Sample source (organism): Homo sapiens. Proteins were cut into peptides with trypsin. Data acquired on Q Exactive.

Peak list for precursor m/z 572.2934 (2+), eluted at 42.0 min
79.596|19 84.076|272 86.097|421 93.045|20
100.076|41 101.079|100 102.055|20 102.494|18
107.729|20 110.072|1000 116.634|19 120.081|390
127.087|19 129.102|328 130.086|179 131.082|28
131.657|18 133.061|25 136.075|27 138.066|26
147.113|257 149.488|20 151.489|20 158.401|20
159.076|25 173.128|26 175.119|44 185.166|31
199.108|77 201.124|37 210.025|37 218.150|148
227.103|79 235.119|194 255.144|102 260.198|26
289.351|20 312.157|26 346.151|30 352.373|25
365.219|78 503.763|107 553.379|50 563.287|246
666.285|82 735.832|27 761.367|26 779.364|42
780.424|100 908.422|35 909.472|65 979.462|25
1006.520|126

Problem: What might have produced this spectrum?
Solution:
  HPESSQLFAK (prob. 0.99)

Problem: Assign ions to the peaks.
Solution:
y1	147.113
y2	218.150
y3	365.219
y7	780.424
y8	909.472
y9	1006.520
y9^2+	503.763
b2	235.119
b6	666.285
b7	779.364
y1-H2O	129.102
y1-NH3	130.086
y2-NH3	201.124
b3-H2O	346.151
b8-H2O	908.422
b9-H2O	979.462
precursor-H2O^2+	563.287
int. PE-CO	199.108
int. PE	227.103
imm. L/I	86.097
imm. E	102.055
imm. H	110.072
imm. F	120.081

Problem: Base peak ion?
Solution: That's imm. H at m/z 110.072, in other words the immonium ion of histidine.

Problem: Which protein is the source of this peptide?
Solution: Peroxisome proliferator-activated receptor gamma (PPARG, P37231), residues 453 to 462.

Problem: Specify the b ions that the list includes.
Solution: b2, b6 and b7.